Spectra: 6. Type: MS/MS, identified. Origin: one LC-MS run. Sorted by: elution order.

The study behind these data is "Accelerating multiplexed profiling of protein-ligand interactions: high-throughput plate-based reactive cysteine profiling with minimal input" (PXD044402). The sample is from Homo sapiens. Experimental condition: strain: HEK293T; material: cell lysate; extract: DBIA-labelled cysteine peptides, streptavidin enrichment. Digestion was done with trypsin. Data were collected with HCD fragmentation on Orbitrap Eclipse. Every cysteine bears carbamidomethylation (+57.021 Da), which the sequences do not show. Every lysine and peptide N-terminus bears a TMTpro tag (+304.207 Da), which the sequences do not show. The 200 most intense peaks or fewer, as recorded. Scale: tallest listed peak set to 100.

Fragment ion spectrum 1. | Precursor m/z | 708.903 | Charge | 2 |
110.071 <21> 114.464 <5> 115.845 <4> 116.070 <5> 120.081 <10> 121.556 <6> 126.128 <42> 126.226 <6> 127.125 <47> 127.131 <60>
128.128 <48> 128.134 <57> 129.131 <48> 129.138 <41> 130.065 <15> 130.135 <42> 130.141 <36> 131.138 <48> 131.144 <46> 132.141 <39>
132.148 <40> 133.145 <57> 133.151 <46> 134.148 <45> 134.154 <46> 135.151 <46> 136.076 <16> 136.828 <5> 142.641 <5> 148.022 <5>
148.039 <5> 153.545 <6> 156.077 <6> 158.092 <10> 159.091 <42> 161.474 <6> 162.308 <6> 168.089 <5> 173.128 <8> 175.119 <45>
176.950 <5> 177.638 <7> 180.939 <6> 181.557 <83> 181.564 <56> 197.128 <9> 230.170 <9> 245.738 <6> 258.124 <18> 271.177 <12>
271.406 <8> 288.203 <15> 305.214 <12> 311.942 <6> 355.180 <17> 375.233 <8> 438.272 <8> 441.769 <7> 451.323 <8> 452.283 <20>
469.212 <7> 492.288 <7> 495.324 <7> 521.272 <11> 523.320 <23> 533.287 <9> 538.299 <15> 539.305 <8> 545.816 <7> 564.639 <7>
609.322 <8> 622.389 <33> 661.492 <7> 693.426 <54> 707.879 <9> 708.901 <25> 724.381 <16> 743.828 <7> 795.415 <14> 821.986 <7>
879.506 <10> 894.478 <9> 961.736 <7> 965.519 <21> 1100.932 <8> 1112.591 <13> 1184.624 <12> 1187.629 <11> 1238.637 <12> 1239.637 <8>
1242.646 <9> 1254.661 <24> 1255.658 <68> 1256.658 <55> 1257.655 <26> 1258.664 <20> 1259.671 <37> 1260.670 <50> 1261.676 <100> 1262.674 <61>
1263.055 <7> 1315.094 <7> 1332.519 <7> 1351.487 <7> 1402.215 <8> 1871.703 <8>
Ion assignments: 175.119: y1 +R, 288.203: y2 +L, 375.233: y3 +S, 538.299: y4 +Y, 724.381: y5 +W, 795.415: y6 +A, 894.478: y7 +V, 965.519: y8 +A, 452.283: b1 +F, 523.320: b2 +A, 622.389: b3 +V, 693.426: b4 +A, 879.506: b5 +W, 158.092: y1-NH3, 271.177: y2-NH3, 521.272: y4-NH3, 495.324: a2, 708.901: parent(2+), 120.081: Imm-F, 136.076: Imm-Y, 159.091: Imm-W, 305.214: cleaved tag, 126.128: reporter ion, 127.125: reporter ion, 127.131: reporter ion, 128.128: reporter ion, 128.134: reporter ion, 129.131: reporter ion, 129.138: reporter ion, 130.135: reporter ion, 130.141: reporter ion, 131.138: reporter ion, 131.144: reporter ion, 132.141: reporter ion, 132.148: reporter ion, 133.145: reporter ion, 133.151: reporter ion, 134.148: reporter ion, 134.154: reporter ion, 135.151: reporter ion, 539.305: y4 13C
Putative peptide: FAVAWYSLR
Confidence: near certain
Calculated monoisotopic mass: 1415.7886 Da
Protein match: Immunoglobulin superfamily member 3 (IGSF3, O75054)

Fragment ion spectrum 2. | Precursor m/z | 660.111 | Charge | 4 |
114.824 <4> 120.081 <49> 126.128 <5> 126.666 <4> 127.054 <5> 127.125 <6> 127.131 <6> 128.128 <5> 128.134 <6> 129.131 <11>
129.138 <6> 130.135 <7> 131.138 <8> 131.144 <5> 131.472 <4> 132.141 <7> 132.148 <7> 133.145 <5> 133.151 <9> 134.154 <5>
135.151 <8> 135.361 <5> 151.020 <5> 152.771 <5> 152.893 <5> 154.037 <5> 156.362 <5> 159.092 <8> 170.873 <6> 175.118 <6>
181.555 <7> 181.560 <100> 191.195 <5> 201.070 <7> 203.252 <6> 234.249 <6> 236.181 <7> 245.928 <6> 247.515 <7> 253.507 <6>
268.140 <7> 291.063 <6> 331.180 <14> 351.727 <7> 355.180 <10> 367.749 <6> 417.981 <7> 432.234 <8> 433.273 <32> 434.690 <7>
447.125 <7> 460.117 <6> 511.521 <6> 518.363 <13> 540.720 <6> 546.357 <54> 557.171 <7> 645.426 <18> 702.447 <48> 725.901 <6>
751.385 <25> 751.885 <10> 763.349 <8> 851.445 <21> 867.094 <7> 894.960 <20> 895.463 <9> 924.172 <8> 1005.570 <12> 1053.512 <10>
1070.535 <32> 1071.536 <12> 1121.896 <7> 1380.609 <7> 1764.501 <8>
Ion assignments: 175.118: y1 +R, 763.349: y7, 1070.535: y10 +PPI, 751.385: y13(2+) +FQR, 851.445: y15(2+) +SL, 894.960: y16(2+) +S, 433.273: b2 +GA, 546.357: b3 +L, 645.426: b4 +V, 702.447: b5 +G, 1053.512: y10-NH3, 1005.570: b8-H2O, 518.363: a3, 432.234: internal FQR, 120.081: Imm-F, 159.092: Imm-W, 126.128: reporter ion, 127.125: reporter ion, 127.131: reporter ion, 128.128: reporter ion, 128.134: reporter ion, 129.131: reporter ion, 129.138: reporter ion, 130.135: reporter ion, 131.138: reporter ion, 131.144: reporter ion, 132.141: reporter ion, 132.148: reporter ion, 133.145: reporter ion, 133.151: reporter ion, 134.154: reporter ion, 135.151: reporter ion, 751.885: y13(2+) 13C, 895.463: y16(2+) 13C, 1071.536: y10 13C
Putative peptide: GALVGFSSLFQRPPISSWGGNR
Confidence: very likely
Calculated monoisotopic mass: 2636.4148 Da
Protein match: Zinc finger protein 589 (ZNF589, Q86UQ0)

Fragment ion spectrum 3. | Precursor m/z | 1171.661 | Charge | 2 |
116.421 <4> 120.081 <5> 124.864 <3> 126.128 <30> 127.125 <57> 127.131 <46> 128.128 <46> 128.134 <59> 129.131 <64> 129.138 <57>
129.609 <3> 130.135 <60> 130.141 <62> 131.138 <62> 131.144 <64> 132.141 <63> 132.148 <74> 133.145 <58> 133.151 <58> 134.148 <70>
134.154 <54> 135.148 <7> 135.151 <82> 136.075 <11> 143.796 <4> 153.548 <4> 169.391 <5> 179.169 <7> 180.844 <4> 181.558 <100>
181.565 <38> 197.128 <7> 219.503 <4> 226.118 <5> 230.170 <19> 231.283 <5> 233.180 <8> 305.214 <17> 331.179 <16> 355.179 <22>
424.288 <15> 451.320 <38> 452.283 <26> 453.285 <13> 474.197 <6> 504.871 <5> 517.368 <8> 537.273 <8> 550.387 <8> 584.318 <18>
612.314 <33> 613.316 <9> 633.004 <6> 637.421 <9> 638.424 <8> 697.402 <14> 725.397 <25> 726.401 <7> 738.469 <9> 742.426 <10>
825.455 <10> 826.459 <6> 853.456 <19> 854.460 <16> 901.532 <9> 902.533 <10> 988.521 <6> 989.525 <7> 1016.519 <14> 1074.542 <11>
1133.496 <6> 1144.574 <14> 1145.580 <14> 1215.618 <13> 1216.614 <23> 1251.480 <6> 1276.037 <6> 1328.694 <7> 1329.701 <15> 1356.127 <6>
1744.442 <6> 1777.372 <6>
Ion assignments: 451.320: y1 +K, 550.387: y2 +V, 637.421: y3 +S, 738.469: y4 +T, 901.532: y5 +Y, 452.283: b1 +F, 612.314: b2 +C, 725.397: b3 +L, 853.456: b4 +Q, 1016.519: b5 +Y, 1144.574: b7 +GA, 1215.618: b8 +A, 1328.694: b9 +L, 424.288: a1, 584.318: a2, 697.402: a3, 988.521: a5, 120.081: Imm-F, 136.075: Imm-Y, 305.214: cleaved tag, 126.128: reporter ion, 127.125: reporter ion, 127.131: reporter ion, 128.128: reporter ion, 128.134: reporter ion, 129.131: reporter ion, 129.138: reporter ion, 130.135: reporter ion, 130.141: reporter ion, 131.138: reporter ion, 131.144: reporter ion, 132.141: reporter ion, 132.148: reporter ion, 133.145: reporter ion, 133.151: reporter ion, 134.148: reporter ion, 134.154: reporter ion, 135.148: reporter ion, 135.151: reporter ion, 453.285: b1 13C, 613.316: b2 13C, 726.401: b3 13C, 854.460: b4 13C, 902.533: y5 13C, 989.525: a5 13C, 1145.580: b7 13C
Putative peptide: FCLQYGAALIYTSVK
Confidence: near certain
Calculated monoisotopic mass: 2341.3001 Da

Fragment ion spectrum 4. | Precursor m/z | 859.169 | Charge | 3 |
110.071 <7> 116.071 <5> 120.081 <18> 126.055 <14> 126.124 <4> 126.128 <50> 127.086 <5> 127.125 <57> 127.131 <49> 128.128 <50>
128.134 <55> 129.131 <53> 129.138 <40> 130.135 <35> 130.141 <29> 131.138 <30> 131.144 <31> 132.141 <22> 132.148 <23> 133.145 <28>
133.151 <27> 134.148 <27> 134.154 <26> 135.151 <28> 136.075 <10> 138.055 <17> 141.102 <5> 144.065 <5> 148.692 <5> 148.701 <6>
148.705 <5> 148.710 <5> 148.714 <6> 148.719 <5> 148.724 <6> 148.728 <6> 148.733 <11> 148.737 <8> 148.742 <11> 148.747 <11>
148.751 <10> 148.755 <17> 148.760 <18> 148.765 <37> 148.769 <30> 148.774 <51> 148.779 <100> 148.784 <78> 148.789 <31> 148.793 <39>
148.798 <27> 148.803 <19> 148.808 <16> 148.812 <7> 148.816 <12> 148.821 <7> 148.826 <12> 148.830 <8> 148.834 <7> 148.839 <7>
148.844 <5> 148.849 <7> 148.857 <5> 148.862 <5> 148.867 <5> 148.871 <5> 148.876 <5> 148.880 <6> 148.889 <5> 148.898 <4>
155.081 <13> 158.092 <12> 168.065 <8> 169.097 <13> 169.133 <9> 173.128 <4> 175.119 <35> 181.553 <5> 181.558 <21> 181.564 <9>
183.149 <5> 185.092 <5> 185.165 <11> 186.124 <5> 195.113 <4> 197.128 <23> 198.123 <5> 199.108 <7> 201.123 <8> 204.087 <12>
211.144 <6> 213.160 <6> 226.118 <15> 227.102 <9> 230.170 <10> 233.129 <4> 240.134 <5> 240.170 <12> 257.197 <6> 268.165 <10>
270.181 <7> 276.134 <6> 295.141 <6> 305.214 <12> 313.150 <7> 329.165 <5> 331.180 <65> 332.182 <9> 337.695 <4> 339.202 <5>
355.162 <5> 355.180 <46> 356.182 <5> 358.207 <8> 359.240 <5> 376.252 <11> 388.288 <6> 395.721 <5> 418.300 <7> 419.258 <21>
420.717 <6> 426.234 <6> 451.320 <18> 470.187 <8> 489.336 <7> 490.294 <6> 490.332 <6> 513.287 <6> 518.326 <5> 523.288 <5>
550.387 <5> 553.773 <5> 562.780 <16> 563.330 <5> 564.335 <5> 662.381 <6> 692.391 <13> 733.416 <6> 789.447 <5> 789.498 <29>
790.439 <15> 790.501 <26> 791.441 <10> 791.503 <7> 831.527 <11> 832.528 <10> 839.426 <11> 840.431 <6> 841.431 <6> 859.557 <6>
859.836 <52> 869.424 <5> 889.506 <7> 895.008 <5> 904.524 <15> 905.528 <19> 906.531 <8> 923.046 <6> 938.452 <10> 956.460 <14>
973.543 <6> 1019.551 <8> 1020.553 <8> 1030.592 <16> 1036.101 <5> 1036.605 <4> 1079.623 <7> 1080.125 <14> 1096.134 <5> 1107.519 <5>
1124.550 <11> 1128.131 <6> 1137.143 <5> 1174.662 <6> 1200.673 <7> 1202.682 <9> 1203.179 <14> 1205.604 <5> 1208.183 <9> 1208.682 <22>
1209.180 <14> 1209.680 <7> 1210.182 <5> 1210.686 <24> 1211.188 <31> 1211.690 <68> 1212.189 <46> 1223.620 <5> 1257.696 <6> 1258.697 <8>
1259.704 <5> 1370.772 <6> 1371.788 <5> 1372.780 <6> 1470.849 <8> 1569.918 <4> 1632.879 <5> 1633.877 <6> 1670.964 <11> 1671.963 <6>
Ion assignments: 175.119: y1 +R, 359.240: y3 +AL, 563.330: y5 +GF, 789.498: y7 +LL, 904.524: y8 +D, 1019.551: y9 +D, 419.258: b1 +N, 518.326: b2 +V, 662.381: b4 +GS, 733.416: b5 +A, 790.439: b6 +G, 889.506: b7 +V, 158.092: y1-NH3, 1257.696: y11-NH3, 1370.772: y12-NH3, 490.332: a2, 120.081: Imm-F, 305.214: cleaved tag, 126.124: reporter ion, 126.128: reporter ion, 127.125: reporter ion, 127.131: reporter ion, 128.128: reporter ion, 128.134: reporter ion, 129.131: reporter ion, 129.138: reporter ion, 130.135: reporter ion, 130.141: reporter ion, 131.138: reporter ion, 131.144: reporter ion, 132.141: reporter ion, 132.148: reporter ion, 133.145: reporter ion, 133.151: reporter ion, 134.148: reporter ion, 134.154: reporter ion, 135.151: reporter ion, 790.501: y7 13C, 791.441: b6 13C, 791.503: y7 13C2, 1020.553: y9 13C, 1258.697: y11-NH3 13C, 1259.704: y11-NH3 13C2
Putative peptide: NVGSAGVTVVIVRDDLLGFALR
Confidence: very likely
Calculated monoisotopic mass: 2574.4818 Da
Protein match: Phosphoserine aminotransferase (PSAT1, Q9Y617)

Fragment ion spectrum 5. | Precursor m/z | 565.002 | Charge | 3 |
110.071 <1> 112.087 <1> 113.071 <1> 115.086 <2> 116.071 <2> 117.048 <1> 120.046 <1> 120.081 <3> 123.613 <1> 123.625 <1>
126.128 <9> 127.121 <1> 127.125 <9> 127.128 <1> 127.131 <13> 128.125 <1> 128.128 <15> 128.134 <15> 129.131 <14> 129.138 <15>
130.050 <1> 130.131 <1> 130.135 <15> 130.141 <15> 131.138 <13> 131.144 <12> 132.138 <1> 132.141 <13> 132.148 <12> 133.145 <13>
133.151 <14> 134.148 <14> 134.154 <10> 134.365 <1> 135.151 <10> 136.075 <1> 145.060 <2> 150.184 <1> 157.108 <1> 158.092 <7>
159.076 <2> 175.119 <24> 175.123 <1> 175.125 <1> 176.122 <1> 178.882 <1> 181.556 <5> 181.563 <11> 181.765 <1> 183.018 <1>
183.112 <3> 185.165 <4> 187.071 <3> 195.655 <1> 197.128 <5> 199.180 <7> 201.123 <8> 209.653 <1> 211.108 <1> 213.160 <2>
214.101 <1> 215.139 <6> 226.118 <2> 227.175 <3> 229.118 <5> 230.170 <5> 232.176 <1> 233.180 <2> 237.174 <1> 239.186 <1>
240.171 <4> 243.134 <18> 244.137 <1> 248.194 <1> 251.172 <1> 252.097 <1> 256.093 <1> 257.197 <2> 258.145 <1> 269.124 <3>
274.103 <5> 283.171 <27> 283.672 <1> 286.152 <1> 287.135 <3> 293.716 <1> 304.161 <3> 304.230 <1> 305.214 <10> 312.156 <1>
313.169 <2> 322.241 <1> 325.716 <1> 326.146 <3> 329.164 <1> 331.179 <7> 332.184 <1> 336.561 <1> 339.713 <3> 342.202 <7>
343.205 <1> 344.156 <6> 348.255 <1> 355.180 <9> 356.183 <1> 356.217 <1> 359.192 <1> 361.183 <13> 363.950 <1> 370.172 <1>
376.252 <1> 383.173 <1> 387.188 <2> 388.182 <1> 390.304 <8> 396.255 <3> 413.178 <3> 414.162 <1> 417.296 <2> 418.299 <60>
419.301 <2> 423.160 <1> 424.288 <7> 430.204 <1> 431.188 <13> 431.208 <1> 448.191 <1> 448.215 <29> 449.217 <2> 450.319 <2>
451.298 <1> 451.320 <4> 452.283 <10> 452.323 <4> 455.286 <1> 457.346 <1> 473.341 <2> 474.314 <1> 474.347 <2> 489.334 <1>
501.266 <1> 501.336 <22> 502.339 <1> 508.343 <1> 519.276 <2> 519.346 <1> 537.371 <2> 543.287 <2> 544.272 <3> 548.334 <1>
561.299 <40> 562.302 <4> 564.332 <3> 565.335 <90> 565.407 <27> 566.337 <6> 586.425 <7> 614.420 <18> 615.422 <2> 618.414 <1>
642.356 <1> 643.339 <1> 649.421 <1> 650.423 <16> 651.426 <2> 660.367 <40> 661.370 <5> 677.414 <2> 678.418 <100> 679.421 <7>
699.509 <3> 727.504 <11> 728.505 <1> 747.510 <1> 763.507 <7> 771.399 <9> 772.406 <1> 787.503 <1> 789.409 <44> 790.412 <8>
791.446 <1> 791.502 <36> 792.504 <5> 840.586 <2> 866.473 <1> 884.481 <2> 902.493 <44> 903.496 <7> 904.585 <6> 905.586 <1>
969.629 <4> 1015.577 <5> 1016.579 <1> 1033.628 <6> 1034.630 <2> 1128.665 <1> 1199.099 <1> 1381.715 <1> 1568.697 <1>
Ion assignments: 175.119: y1 +R, 304.161: y2 +E, 361.183: y3 +G, 448.215: y4 +S, 561.299: y5 +I, 660.367: y6 +V, 789.409: y7 +E, 902.493: y8 +L, 1015.577: y9 +L, 1128.665: y10 +L, 418.299: b1 +L, 678.418: b3 +M(+15.99)L, 791.502: b4 +L, 904.585: b5 +L, 1033.628: b6 +E, 157.108: y1-H2O, 158.092: y1-NH3, 286.152: y2-H2O, 287.135: y2-NH3, 344.156: y3-NH3, 430.204: y4-H2O, 431.188: y4-NH3, 543.287: y5-H2O, 544.272: y5-NH3, 642.356: y6-H2O, 643.339: y6-NH3, 771.399: y7-H2O, 884.481: y8-H2O, 501.336: b2-CH4SO, 614.420: b3-CH4SO, 727.504: b4-CH4SO, 840.586: b5-CH4SO, 969.629: b6-CH4SO, 390.304: a1, 650.423: a3, 763.507: a4, 145.060: internal SG, 159.076: internal GE-CO, 183.112: internal IS-H2O, 185.165: internal VI-CO, 187.071: internal GE, 199.180: internal LL-CO, 201.123: internal IS, 211.108: internal EV-H2O, 213.160: internal VI, 215.139: internal LE-CO, 227.175: internal LL, 229.118: internal EV, 243.134: internal LE, 256.093: internal SGE-H2O, 258.145: internal ISG, 274.103: internal SGE, 342.202: internal LEV, 356.217: internal LLE, 387.188: internal ISGE, 455.286: internal LLEV, 112.087: Imm-R-NH3, 305.214: cleaved tag, 126.128: reporter ion, 127.121: reporter ion, 127.125: reporter ion, 127.128: reporter ion, 127.131: reporter ion, 128.125: reporter ion, 128.128: reporter ion, 128.134: reporter ion, 129.131: reporter ion, 129.138: reporter ion, 130.131: reporter ion, 130.135: reporter ion, 130.141: reporter ion, 131.138: reporter ion, 131.144: reporter ion, 132.138: reporter ion, 132.141: reporter ion, 132.148: reporter ion, 133.145: reporter ion, 133.151: reporter ion, 134.148: reporter ion, 134.154: reporter ion, 135.151: reporter ion, 176.122: y1 13C, 244.137: internal LE 13C, 343.205: internal LEV 13C, 419.301: b1 13C, 449.217: y4 13C, 502.339: b2-CH4SO 13C, 562.302: y5 13C, 615.422: b3-CH4SO 13C, 651.426: a3 13C, 661.370: y6 13C, 679.421: b3 13C, 728.505: b4-CH4SO 13C, 772.406: y7-H2O 13C, 790.412: y7 13C, 792.504: b4 13C, 903.496: y8 13C, 905.586: b5 13C, 1016.579: y9 13C, 1034.630: b6 13C
Putative peptide: LM(+15.99)LLLEVISGER
Confidence: near certain
Calculated monoisotopic mass: 1691.9816 Da

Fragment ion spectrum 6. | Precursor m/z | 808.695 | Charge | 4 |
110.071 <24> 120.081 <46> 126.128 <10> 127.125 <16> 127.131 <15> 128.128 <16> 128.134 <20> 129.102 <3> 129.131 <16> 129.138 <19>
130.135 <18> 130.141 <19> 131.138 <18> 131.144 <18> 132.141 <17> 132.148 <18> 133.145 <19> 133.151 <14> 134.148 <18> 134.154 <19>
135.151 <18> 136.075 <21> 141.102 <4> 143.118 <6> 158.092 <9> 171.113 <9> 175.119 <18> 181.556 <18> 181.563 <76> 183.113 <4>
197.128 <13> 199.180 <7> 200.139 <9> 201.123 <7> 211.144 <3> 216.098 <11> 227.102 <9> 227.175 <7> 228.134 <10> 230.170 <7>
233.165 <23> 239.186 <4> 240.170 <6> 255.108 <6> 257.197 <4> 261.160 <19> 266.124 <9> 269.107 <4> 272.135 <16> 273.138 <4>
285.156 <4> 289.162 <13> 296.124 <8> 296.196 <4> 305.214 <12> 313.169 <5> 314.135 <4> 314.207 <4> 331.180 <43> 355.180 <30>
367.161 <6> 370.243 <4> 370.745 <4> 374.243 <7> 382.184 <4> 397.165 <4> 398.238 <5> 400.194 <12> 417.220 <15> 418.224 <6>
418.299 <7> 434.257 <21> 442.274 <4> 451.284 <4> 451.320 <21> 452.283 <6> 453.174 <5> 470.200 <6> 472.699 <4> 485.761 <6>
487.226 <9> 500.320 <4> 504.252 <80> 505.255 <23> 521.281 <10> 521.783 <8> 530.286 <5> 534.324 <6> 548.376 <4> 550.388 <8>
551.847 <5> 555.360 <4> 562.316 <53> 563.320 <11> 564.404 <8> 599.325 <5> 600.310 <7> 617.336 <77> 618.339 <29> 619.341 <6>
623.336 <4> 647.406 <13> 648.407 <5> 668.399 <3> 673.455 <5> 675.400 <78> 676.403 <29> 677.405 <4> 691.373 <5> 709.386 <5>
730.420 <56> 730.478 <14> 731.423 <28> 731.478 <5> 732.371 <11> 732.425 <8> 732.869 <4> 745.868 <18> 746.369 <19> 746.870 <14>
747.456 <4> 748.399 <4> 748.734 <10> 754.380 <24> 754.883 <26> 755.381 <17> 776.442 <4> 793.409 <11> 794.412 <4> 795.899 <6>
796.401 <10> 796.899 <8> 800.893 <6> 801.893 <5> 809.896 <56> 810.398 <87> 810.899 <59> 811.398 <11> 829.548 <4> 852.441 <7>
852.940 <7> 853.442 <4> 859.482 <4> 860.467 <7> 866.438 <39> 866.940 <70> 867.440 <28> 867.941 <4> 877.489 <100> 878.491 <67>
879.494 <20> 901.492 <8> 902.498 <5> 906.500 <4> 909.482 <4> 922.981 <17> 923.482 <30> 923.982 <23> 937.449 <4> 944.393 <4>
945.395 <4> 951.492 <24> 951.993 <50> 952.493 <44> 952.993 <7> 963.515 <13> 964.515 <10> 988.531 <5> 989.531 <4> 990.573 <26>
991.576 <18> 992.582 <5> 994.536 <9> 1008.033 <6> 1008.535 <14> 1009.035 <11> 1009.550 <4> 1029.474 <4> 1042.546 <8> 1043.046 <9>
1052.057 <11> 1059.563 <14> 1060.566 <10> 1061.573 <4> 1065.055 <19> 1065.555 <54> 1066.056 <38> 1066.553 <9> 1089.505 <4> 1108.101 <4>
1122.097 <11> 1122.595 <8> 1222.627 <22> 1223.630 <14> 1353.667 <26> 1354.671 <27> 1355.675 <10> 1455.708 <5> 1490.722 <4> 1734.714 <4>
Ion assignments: 175.119: y1 +R, 289.162: y2 +N, 417.220: y3 +Q, 504.252: y4 +S, 617.336: y5 +L, 730.420: y6 +L, 877.489: y7 +F, 990.573: y8 +L, 434.257: b1 +E, 562.316: b2 +Q, 675.400: b3 +L, 901.492: b5 +PE, 988.531: b6 +S, 1059.563: b7 +A, 1222.627: b8 +Y, 1353.667: b9 +M, 1490.722: b10 +H, 745.868: b10(2+), 866.438: b12(2+) +QL, 922.981: b13(2+) +L, 951.492: b14(2+) +G, 1008.033: b15(2+) +L, 1065.055: b16(2+) +N, 158.092: y1-NH3, 272.135: y2-NH3, 400.194: y3-NH3, 487.226: y4-NH3, 599.325: y5-H2O, 600.310: y5-NH3, 859.482: y7-H2O, 860.467: y7-NH3, 1042.546: b7-NH3, 800.893: b11-H2O(2+), 534.324: a2, 647.406: a3, 143.118: internal LG-CO, 171.113: internal LG, 183.113: internal LS-H2O, 199.180: internal LL-CO, 200.139: internal LN-CO, 201.123: internal LS, 211.144: internal LP, 216.098: internal SQ, 227.102: internal PE, 227.175: internal LL, 228.134: internal LN, 233.165: internal LF-CO, 261.160: internal LF, 266.124: internal HQ, 269.107: internal MH, 285.156: internal GLN, 296.124: internal PES-H2O, 296.196: internal LLS-H2O, 314.135: internal PES, 314.207: internal LLS, 374.243: internal LLF, 397.165: internal MHQ, 398.238: internal LGLN, 110.071: Imm-H, 120.081: Imm-F, 136.075: Imm-Y, 305.214: cleaved tag, 126.128: reporter ion, 127.125: reporter ion, 127.131: reporter ion, 128.128: reporter ion, 128.134: reporter ion, 129.131: reporter ion, 129.138: reporter ion, 130.135: reporter ion, 130.141: reporter ion, 131.138: reporter ion, 131.144: reporter ion, 132.141: reporter ion, 132.148: reporter ion, 133.145: reporter ion, 133.151: reporter ion, 134.148: reporter ion, 134.154: reporter ion, 135.151: reporter ion, 273.138: y2-NH3 13C, 418.224: y3 13C, 505.255: y4 13C, 563.320: b2 13C, 618.339: y5 13C, 619.341: y5 13C2, 648.407: a3 13C, 676.403: b3 13C, 677.405: b3 13C2, 731.423: y6 13C, 732.425: y6 13C2, 746.369: b10(2+) 13C, 746.870: b10(2+) 13C2, 866.940: b12(2+) 13C, 867.440: b12(2+) 13C2, 867.941: b12(2+) 13C3, 878.491: y7 13C, 879.494: y7 13C2, 902.498: b5 13C, 923.482: b13(2+) 13C, 923.982: b13(2+) 13C2, 951.993: b14(2+) 13C, 952.493: b14(2+) 13C2, 952.993: b14(2+) 13C3, 989.531: b6 13C, 991.576: y8 13C, 992.582: y8 13C2, 1060.566: b7 13C, 1061.573: b7 13C2, 1223.630: b8 13C, 1354.671: b9 13C, 1355.675: b9 13C2
Putative peptide: EQLPESAYMHQLLGLNLLFLLSQNR
Confidence: near certain
Calculated monoisotopic mass: 3230.7446 Da
Protein match: 26S proteasome non-ATPase regulatory subunit 8 (PSMD8, P48556)